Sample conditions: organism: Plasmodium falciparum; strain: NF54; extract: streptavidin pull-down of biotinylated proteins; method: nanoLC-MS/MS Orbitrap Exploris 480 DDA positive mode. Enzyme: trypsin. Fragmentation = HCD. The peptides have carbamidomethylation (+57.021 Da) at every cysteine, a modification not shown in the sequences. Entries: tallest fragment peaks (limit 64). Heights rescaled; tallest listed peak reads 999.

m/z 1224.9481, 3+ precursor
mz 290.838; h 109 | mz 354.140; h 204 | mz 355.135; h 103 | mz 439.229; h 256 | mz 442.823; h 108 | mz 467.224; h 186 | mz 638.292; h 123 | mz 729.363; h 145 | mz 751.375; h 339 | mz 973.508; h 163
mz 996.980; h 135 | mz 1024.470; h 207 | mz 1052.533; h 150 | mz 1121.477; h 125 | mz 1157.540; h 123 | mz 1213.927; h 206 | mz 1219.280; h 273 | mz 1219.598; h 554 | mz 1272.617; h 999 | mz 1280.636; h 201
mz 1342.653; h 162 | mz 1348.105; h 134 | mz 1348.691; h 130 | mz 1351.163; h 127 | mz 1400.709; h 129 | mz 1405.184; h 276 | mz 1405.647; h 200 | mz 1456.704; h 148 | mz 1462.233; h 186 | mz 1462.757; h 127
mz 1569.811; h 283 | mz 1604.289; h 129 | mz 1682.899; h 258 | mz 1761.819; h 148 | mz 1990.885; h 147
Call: (pyro)-QQNLGNIINHLNNIITQCSNKPSDESQNIINR
Chance of being right: 90%
Mods: cyclisation to pyroglutamate on the N-terminus | Molecular formula: C152H250N50O54S | Calculated monoisotopic mass: 3671.8074 Da | Share of listed intensity explained: 50% | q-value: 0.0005 | Stretches of unproven order: Q1-N3, G5-N6, N9-I14, T16-Q17, C18-N20, P22-D24, E25-R32
Peak annotations:
mz,ion
973.51,y8
1272.62,y11 +PSD
1400.71,y12 +K
1761.82,y15 +CSN
1405.18,y24²⁺
354.14,b3 +(pyro)-QQN
467.22,b4 +L
638.29,b6 +GN
751.38,b7 +I
1569.81,b14
1682.90,b15 +I
439.23,a4
1219.28,precursor-NH3³⁺